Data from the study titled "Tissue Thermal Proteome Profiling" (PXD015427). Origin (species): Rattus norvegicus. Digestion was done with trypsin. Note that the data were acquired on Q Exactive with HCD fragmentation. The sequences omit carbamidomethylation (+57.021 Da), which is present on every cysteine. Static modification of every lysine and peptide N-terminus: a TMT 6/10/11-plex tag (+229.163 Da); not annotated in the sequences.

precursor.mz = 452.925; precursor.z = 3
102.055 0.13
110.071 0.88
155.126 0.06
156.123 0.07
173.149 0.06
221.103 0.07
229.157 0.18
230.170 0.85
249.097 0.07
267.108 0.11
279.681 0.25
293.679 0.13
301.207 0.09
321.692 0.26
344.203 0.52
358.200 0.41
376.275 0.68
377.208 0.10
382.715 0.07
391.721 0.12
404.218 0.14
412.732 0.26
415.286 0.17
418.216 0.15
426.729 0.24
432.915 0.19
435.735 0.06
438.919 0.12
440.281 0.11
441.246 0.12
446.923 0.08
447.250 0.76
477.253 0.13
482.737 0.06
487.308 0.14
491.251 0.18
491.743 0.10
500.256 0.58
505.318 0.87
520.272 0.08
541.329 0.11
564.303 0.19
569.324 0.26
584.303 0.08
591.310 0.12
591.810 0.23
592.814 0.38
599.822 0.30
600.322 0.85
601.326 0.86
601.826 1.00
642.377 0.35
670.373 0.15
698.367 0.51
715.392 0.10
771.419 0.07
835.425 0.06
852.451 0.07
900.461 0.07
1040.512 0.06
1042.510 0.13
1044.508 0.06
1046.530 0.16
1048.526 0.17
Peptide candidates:
  AREEHEK: 0.99
Calculated mass: 1355.7563 Da; Share of listed intensity explained: 50%; Bonds covered: 6 of 6; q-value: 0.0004; Observed mass: 1355.753 Da
Fragment ions: 102.055 Imm-E, 110.071 Imm-H, 229.157 b2 2+, 230.170 intact tag, 249.097 internal-EH-H2O, 267.108 internal-EH, 293.679 b3 2+, 301.207 b1, 321.692 y3 2+, 358.200 b4 2+, 376.275 y1, 377.208 y4-H2O 2+, 418.216 b5-NH3 2+, 426.729 b5 2+, 440.281 b2-NH3, 446.923 precursor-H2O 3+, 447.250 precursor-NH3 3+, 482.737 b6-NH3 2+, 487.308 y2-H2O, 491.251 b6 2+, 505.318 y2, 520.272 y6-NH3 2+, 569.324 b3-NH3, 642.377 y3, 698.367 b4-NH3, 715.392 b4, 771.419 y4, 835.425 b5-NH3, 852.451 b5, 900.461 y5